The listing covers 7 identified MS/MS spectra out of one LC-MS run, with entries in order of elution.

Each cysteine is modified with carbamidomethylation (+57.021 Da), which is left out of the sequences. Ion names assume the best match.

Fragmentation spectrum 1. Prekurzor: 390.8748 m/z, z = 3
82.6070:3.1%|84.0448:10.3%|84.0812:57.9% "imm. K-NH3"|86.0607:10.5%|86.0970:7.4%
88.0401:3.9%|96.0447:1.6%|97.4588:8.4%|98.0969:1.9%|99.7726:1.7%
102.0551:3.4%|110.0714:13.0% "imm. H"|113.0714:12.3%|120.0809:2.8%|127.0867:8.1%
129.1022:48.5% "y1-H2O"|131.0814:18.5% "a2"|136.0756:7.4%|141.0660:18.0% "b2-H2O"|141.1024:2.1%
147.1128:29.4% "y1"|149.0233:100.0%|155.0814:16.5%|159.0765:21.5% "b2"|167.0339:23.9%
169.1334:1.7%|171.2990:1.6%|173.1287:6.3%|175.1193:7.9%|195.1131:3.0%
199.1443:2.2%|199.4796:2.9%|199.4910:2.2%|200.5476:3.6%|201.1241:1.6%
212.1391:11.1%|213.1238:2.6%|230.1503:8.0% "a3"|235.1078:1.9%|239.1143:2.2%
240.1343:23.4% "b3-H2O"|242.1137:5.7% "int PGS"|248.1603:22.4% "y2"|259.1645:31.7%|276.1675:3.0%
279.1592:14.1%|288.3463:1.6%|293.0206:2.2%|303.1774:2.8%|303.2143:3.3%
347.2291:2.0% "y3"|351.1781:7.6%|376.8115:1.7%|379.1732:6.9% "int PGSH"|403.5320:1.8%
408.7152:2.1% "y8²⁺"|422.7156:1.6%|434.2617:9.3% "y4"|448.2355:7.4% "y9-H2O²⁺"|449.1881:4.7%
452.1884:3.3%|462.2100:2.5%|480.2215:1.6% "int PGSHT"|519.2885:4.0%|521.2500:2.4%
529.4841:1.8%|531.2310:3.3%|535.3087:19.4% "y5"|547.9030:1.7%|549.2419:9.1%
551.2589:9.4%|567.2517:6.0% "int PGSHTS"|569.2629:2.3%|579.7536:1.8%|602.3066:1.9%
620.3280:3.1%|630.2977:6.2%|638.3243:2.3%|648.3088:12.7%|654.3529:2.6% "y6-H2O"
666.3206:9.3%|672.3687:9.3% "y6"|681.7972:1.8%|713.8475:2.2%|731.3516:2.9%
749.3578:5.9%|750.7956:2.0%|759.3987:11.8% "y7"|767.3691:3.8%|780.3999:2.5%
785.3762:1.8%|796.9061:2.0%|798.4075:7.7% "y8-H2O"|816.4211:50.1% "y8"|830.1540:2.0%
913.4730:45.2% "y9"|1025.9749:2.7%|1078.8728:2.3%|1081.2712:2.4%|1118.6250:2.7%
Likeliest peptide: GTVPGSHTSVTK
ID confidence: 0.99
Calculated monoisotopic mass: 1169.6041 Da | Cleavages seen: 10 of 11 | Neutral mass: 1169.603 Da

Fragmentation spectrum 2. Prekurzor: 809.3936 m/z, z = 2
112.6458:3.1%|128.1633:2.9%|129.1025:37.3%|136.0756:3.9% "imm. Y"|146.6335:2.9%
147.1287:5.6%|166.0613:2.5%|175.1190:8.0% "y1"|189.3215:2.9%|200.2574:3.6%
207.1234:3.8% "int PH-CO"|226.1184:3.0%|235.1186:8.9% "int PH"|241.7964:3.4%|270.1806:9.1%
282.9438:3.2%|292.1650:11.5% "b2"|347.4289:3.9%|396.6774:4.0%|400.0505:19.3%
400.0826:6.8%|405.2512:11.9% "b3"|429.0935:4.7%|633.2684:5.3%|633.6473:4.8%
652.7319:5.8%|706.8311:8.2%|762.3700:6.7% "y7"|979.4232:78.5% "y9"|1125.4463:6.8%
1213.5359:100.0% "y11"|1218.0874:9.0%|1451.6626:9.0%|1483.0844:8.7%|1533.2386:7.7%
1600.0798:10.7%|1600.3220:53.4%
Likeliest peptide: YKLPHGCGTNSVER
ID confidence: 0.90
Calculated monoisotopic mass: 1616.7729 Da | Cleavages seen: 5 of 13 | Protein: Large ribosomal subunit protein eL14 (Q15ER7) | Species: Schistosoma mansoni | Neutral mass: 1616.773 Da

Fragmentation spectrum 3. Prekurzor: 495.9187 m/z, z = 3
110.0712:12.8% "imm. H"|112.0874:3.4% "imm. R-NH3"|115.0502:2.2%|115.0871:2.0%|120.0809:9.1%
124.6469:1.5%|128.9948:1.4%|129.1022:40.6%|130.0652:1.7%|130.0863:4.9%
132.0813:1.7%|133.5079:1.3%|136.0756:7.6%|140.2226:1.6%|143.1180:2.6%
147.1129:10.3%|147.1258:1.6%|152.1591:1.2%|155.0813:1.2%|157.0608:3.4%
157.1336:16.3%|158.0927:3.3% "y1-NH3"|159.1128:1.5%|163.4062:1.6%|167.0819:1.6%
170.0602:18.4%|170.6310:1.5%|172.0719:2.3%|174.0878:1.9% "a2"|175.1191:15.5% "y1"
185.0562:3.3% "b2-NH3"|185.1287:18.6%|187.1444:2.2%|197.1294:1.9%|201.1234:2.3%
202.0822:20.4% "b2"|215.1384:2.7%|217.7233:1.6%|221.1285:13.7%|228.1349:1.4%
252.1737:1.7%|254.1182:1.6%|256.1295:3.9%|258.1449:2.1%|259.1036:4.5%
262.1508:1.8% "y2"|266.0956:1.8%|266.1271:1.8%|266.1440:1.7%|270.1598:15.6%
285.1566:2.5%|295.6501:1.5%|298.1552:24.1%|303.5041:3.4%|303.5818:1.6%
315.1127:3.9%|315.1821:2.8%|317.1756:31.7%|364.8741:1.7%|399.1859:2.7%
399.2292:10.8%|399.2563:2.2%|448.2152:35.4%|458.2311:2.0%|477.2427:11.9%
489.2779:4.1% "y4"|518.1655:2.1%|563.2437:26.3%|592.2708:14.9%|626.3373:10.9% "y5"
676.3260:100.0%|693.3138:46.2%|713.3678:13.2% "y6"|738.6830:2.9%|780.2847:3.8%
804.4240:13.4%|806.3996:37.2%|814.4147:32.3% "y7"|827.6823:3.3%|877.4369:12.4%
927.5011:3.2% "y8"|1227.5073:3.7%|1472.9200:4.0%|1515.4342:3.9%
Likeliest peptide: SNVSGNITSHINSR
ID confidence: 0.99
Calculated monoisotopic mass: 1484.7332 Da | Cleavages seen: 8 of 13 | Neutral mass: 1484.734 Da

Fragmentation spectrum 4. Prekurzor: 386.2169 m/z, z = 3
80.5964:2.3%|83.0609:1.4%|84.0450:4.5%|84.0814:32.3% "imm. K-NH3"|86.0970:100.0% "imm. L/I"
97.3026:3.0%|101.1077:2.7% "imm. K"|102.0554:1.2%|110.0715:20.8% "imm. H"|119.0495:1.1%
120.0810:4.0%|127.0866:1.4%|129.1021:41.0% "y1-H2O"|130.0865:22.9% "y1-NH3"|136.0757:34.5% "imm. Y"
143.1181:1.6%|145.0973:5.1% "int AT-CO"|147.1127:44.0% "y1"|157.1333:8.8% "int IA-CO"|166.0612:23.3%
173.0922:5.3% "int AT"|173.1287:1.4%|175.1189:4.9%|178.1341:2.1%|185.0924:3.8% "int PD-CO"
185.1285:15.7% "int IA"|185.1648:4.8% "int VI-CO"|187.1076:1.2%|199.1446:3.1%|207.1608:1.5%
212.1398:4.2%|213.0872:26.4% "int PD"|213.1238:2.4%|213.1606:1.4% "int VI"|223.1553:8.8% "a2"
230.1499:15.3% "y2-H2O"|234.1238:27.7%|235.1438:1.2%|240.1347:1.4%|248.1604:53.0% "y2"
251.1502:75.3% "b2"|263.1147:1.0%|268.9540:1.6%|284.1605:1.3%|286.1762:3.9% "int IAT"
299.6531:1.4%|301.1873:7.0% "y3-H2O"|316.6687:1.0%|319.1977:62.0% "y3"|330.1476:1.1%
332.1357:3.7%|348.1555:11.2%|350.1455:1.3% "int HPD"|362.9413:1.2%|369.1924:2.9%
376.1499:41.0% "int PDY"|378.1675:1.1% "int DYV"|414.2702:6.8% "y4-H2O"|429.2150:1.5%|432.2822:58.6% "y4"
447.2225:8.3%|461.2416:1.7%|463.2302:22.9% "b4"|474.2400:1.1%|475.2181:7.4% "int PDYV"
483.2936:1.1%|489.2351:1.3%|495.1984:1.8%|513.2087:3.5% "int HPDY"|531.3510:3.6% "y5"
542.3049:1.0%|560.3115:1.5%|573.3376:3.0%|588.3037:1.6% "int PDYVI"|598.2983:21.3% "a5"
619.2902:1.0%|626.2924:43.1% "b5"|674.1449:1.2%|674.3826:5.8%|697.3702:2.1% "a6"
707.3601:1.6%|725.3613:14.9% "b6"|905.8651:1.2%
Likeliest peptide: IHPDYVIATK
ID confidence: 0.99
Calculated monoisotopic mass: 1155.6288 Da | Cleavages seen: 7 of 9 | Protein: Large ribosomal subunit protein eL6 (A0A5K4FBP0) | Species: Schistosoma mansoni | Neutral mass: 1155.629 Da

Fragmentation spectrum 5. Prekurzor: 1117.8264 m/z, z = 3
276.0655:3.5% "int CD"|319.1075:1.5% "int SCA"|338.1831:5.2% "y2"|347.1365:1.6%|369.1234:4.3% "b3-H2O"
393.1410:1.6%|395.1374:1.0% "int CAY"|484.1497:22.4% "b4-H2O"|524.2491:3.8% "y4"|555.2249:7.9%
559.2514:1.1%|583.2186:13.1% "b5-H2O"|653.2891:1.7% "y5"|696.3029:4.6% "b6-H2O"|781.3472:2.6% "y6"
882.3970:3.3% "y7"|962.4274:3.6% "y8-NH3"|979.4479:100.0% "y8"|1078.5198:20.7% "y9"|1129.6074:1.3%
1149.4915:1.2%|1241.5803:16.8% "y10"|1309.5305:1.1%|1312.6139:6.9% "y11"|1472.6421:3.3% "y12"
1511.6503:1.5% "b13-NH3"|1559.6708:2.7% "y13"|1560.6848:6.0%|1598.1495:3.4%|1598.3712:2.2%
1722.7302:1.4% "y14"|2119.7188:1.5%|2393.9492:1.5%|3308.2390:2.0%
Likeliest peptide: EPCDVLSNNDKQQTYSCAYVPTQEGEYR
ID confidence: 0.90
Calculated monoisotopic mass: 3350.4456 Da | Cleavages seen: 12 of 27 | Neutral mass: 3350.457 Da

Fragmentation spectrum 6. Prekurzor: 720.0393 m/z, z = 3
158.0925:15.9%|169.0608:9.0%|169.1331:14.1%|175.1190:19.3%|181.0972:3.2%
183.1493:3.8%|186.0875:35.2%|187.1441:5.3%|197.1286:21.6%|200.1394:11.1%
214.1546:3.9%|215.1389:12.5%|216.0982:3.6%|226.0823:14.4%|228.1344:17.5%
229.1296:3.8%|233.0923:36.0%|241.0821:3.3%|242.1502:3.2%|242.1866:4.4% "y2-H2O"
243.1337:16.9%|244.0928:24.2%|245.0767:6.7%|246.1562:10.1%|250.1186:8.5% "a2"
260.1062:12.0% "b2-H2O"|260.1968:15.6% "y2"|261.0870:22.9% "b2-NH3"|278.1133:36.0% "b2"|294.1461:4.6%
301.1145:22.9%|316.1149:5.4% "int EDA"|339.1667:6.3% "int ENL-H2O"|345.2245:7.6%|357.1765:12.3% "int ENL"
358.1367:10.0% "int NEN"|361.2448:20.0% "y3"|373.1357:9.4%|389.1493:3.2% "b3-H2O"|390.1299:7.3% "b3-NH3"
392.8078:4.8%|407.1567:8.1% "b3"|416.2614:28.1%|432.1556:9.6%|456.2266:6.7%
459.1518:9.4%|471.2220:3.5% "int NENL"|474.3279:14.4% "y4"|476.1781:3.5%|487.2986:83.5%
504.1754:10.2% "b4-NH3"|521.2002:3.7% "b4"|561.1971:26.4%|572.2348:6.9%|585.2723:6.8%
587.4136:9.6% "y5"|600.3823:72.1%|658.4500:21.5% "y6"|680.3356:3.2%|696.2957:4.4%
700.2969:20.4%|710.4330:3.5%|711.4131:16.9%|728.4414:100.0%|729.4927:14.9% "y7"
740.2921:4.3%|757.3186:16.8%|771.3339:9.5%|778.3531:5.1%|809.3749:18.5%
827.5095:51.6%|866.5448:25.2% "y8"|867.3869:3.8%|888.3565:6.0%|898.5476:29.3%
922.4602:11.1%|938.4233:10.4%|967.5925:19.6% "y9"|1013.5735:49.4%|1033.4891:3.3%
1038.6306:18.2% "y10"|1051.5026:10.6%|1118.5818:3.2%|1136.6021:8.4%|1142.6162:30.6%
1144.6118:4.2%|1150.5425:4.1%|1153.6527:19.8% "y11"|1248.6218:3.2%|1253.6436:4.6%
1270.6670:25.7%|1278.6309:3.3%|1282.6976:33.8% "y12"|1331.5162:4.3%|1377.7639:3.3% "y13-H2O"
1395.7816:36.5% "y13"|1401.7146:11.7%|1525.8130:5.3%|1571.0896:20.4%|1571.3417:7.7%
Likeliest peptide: YNENLELEDATHAAILTLK
ID confidence: 0.99
Calculated monoisotopic mass: 2157.0954 Da | Cleavages seen: 15 of 18 | Protein: Proteasome subunit alpha type (A0A3Q0KH81) | Species: Schistosoma mansoni | Neutral mass: 2157.096 Da

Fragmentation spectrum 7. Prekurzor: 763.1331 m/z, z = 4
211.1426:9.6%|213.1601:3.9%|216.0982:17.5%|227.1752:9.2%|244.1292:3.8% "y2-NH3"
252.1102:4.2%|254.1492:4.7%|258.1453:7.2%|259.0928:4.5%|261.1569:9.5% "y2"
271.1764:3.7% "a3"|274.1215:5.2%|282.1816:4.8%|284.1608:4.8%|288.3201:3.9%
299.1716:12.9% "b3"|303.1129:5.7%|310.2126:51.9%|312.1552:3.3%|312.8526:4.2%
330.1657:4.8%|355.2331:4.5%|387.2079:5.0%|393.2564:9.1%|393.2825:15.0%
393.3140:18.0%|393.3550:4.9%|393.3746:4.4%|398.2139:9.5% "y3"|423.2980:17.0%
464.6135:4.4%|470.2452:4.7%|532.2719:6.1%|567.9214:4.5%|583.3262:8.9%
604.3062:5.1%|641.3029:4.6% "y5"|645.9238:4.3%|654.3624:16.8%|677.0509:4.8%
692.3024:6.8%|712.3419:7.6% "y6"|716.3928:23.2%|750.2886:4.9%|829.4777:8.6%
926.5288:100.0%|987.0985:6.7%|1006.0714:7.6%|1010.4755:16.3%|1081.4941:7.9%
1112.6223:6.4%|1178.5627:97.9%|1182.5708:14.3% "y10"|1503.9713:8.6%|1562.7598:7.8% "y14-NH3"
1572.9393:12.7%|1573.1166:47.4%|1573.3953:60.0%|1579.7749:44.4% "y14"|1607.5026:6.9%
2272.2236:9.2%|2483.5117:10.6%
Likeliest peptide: ANIPVLLCAAQGFDPSGRVEELANEHNK
ID confidence: 0.90
Calculated monoisotopic mass: 3048.5087 Da | Cleavages seen: 7 of 27 | Neutral mass: 3048.503 Da

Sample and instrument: Material from Schistosoma mansoni was analysed. Sample details: material: esophageal fragment; time: adult, 45 days after mouse infection. The digestion used trypsin.